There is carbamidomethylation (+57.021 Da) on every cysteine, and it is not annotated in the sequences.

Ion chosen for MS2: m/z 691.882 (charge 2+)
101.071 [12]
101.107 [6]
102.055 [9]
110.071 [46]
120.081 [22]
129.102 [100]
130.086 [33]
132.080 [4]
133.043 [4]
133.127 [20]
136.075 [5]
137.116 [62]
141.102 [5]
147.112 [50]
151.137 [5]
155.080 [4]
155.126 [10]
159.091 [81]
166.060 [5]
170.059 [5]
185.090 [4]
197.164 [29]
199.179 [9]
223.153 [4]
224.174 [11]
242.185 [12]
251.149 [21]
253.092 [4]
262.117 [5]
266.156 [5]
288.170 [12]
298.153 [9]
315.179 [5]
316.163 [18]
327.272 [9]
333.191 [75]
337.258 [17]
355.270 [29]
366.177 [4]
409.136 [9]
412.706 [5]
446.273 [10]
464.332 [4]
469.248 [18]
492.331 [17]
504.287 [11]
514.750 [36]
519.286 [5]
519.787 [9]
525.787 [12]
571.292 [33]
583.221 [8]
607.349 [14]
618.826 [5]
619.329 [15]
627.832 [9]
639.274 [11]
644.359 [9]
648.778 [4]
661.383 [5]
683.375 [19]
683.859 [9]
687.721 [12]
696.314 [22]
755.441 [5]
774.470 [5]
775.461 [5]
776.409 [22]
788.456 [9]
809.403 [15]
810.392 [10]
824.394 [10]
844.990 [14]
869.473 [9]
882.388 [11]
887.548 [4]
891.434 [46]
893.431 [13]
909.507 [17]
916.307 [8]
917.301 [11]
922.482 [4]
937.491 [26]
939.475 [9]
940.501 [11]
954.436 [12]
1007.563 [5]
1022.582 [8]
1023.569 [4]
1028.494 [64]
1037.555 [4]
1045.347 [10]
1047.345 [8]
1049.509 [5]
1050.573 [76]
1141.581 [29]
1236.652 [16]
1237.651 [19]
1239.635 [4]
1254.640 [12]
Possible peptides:
#1 KLIHDGCLLWK	firm, 99%
Molecular formula: C64H103N17O15S
Monoisotopic mass: 1381.7540 Da
Matched intensity: 64%
Bond coverage: 9 of 10
Source protein: Rho guanine nucleotide exchange factor 2 (ARHGEF2, Q92974)
Location: 472-482
Protein's organism: Homo sapiens
Measured neutral mass: 1381.749 Da
Peaks accounted for: y1 (147.112), y2 (333.191), y3 (446.273), y6 (776.409), y7 (891.434), y8 (1028.494), y8^2 (514.750), y9 (1141.581), y9^2 (571.292), y10^2 (627.832), b2 (242.185), b3 (355.270), b4 (492.331), b5 (607.349), b7 (824.394), b7^2 (412.706), b8 (937.491), b8^2 (469.248), b9 (1050.573), b9^2 (525.787), b10 (1236.652), b10^2 (618.826), y1-18 (129.102), y1-17 (130.086), y2-18 (315.179), y2-17 (316.163), y10-17 (1237.651), y10-17^2 (619.329), b2-18 (224.174), b3-18 (337.258), a1 (101.107), a3 (327.272), a4 (464.332), a9 (1022.582), prec-17^2 (683.375), internal-IH-28 (223.153), internal-IH (251.149), internal-HD (253.092), internal-IHD (366.177), Imm-H (110.071), Imm-C(cam) (133.043), Imm-W (159.091)

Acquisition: The sample was obtained from Homo sapiens. Conditions of this sample: extract: whole proteome; method: triplex SILAC (light/medium/heavy), basic reversed-phase fractionation, Q Exactive; silac mix: light lenalidomide 1 uM, medium lenalidomide 10 uM, heavy DMSO; fraction: 16. For digestion, trypsin was used. How were the ions fragmented? By HCD.